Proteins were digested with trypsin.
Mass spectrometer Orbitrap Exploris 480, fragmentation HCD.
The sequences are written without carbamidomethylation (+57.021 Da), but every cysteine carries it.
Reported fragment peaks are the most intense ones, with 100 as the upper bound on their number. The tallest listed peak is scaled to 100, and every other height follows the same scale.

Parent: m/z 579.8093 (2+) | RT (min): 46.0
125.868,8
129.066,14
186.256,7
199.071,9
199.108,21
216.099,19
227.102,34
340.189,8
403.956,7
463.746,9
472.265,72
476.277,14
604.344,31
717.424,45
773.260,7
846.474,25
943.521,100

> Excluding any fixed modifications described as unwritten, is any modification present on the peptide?
Negative.

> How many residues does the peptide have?
Number of residues: 10.

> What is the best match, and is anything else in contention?
TNPEIQSTLR
P(correct): 99%

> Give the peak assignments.
199.071 [b2-NH3]; 199.108 [int. PE-CO]; 216.099 [b2]; 227.102 [int. PE]; 340.189 [int. PEI]; 463.746 [y8-NH3^2+]; 472.265 [y8^2+]; 476.277 [y4]; 604.344 [y5]; 717.424 [y6]; 846.474 [y7]; 943.521 [y8]